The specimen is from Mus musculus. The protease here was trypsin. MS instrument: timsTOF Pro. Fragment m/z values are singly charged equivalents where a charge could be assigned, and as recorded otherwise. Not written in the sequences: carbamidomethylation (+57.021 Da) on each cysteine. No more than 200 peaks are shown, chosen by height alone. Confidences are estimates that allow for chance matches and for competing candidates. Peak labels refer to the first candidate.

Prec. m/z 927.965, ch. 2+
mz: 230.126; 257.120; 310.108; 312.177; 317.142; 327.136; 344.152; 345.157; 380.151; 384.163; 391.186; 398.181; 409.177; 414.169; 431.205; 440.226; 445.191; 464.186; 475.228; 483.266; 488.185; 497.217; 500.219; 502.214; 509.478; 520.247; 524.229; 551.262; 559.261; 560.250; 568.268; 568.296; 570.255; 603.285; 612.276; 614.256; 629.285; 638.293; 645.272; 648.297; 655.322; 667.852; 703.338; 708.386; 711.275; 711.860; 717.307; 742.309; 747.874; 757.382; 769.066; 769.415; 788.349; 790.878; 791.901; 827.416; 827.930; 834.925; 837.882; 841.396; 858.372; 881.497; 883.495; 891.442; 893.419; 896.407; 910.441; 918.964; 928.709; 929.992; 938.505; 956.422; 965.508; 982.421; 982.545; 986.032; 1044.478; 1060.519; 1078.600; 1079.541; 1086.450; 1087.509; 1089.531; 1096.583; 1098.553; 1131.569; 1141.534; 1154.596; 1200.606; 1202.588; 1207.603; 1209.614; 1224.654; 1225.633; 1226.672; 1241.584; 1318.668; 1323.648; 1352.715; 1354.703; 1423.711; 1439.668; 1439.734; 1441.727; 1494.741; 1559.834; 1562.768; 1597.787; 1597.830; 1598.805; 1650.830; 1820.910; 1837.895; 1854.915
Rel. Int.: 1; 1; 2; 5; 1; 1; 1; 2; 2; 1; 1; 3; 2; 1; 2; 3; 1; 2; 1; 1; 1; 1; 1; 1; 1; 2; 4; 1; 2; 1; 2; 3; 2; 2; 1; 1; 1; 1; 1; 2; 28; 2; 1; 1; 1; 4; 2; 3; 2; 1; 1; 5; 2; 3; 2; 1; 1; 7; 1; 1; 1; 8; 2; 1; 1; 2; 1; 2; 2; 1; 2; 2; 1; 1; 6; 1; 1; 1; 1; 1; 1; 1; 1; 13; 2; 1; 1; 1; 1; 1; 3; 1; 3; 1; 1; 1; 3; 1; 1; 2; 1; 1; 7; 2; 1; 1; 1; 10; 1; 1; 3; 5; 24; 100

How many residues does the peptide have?
Residues: 16.

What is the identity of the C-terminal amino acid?
Arginine (R).

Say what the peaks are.
312.177 y2, 568.296 y4, 655.322 y5, 881.497 y7, 982.545 y8, 1096.583 y9, 1224.654 y10, 1352.715 y11, 1439.734 y12, 1597.787 y14, 834.925 y15++, 345.157 b3, 1087.509 b10, 1200.606 b11, 551.262 y4-NH3, 638.293 y5-NH3, 965.508 y8-NH3, 483.266 y8-NH3++, 1079.541 y9-NH3, 1207.603 y10-NH3, 667.852 y11-H2O++, 711.860 y12-NH3++, 790.878 y14-NH3++, 1650.830 y15-H2O, 398.181 b4-H2O, 614.256 b6-NH3, 742.309 b7-NH3, 956.422 b9-H2O, 230.126 a2, 918.964 prec-H2O++, 1854.915 prec

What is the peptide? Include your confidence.
* WASASQQNTLLSQQHR (very high)

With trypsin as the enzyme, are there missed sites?
Missed cleavages: none.

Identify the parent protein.
IQ domain-containing protein N (Iqcn, A0A1D5RMD1), residues 1348 to 1363.